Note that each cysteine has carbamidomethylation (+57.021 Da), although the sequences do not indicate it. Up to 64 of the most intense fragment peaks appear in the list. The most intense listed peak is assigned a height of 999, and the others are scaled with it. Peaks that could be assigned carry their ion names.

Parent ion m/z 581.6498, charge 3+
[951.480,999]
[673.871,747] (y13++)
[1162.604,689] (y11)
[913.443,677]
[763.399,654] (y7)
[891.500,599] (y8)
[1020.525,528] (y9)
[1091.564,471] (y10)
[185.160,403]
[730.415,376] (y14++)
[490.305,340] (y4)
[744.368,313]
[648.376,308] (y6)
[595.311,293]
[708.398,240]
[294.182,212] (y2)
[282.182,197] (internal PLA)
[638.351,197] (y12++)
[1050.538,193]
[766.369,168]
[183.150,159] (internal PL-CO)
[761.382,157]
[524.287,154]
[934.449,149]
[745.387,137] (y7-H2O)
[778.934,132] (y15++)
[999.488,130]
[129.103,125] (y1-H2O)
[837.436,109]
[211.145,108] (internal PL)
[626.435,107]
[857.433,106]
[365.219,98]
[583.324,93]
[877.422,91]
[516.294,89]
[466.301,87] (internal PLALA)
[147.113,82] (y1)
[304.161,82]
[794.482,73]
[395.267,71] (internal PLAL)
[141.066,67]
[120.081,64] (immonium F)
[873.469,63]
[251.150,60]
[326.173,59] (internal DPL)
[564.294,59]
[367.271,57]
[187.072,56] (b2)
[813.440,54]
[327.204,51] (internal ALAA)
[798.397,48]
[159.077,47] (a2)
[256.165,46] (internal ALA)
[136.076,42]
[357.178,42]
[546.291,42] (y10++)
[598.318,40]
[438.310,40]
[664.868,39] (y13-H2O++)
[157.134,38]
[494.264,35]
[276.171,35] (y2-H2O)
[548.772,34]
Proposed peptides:
* ADPLALAAEKDGTPVFK (0.99)
Error: +1.4 ppm
Share of listed intensity explained: 55%
Cleavages seen: 13 of 16
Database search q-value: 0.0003

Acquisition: Enzyme: trypsin.